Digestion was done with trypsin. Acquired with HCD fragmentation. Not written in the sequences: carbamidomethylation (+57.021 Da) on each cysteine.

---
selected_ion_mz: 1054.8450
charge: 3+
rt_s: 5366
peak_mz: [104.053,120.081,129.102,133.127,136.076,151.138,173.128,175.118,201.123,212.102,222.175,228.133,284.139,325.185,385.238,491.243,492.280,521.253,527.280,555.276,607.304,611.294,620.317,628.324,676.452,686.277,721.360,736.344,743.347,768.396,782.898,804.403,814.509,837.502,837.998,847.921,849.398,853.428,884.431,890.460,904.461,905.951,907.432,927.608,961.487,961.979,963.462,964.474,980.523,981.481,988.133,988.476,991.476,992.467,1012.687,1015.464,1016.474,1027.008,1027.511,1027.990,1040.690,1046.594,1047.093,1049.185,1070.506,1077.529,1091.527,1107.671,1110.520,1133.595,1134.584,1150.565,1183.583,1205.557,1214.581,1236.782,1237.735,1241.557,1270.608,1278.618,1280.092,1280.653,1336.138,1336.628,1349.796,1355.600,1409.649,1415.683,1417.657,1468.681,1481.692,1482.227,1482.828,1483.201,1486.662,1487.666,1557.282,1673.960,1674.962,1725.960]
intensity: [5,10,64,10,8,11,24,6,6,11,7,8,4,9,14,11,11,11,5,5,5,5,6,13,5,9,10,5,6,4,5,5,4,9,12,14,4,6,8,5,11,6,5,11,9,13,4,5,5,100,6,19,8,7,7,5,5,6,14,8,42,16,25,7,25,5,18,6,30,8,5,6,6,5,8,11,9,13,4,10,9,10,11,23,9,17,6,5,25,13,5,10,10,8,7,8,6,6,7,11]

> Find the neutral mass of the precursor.
A neutral mass of 3161.513 Da follows from (m/z − 1.00728) × 3.

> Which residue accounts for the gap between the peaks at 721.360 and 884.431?
Spacing 163.071 -> tyrosine (Y), residue mass 163.063.

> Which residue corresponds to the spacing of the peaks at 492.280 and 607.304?
The gap is 115.024, which matches aspartate (D), residue mass 115.027.

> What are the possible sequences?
{"SIKYDEQIRFPWMLNMEPYTVSGMAR": "firm, 99%"}

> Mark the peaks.
175.118  y(1)
521.253  y(5)
620.317  y(6)
721.360  y(7)
884.431  y(8)
981.481  y(9)
491.243  y(9)^2
1110.520  y(10)
1241.557  y(11)
1355.600  y(12)
1468.681  y(13)
1015.464  y(17)^2
1278.618  y(21)^2
1336.138  y(22)^2
1417.657  y(23)^2
1481.692  y(24)^2
988.133  y(24)^3
201.123  b(2)
492.280  b(4)
607.304  b(5)
736.344  b(6)
1133.595  b(9)
1280.653  b(10)
847.921  b(13)^2
904.461  b(14)^2
961.487  b(15)^2
1027.008  b(16)^2
1091.527  b(17)^2
963.462  y(9)-H2O
964.474  y(9)-NH3
1205.557  y(20)-NH3^2
173.128  a(2)
1049.185  precursor-NH3^3
228.133  internal LN
284.139  internal PW
104.053  imm(M)
120.081  imm(F)
136.076  imm(Y)
988.476  y(24)^3 13C
1027.511  b(16)^2 13C
1336.628  y(22)^2 13C